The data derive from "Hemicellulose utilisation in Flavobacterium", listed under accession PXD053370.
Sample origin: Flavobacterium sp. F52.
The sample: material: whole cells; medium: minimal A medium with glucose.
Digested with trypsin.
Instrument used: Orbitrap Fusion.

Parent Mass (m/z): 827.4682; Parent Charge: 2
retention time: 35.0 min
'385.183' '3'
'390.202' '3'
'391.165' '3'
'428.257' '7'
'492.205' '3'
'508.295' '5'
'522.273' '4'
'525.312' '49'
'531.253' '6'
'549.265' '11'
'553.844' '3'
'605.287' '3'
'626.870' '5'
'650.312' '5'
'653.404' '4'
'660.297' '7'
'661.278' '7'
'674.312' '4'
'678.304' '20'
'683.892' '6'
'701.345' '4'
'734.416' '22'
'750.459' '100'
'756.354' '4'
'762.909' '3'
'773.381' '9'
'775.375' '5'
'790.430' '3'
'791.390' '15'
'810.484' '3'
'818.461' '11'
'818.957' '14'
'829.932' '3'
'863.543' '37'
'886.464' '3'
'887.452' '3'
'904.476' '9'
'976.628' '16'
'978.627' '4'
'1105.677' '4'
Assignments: 428.26 -> y4 | 525.31 -> y5 | 653.40 -> y6 | 750.46 -> y7 | 863.54 -> y8 | 976.63 -> y9 | 1105.68 -> y10 | 626.87 -> y11(2+) | 683.89 -> y12(2+) | 734.42 -> y13(2+) | 549.27 -> b5 | 678.30 -> b6 | 791.39 -> b7 | 904.48 -> b8 | 531.25 -> b5-H2O | 660.30 -> b6-H2O | 661.28 -> b6-NH3 | 773.38 -> b7-H2O | 886.46 -> b8-H2O | 887.45 -> b8-NH3 | 650.31 -> a6 | 818.46 -> parent-H2O(2+) | 818.96 -> parent-NH3(2+) | 390.20 -> internal-FEI | 492.21 -> internal-TNFE
Possible identities:
1) SVTNFEILPKPPVGR	0.99
Molecular formula: C76H124N20O21; Monoisotopic mass: 1652.9250 Da; Mass error: -1.9 ppm; Neutral mass: 1652.922 Da; Stretches of unproven order: S1-V2, P12-R15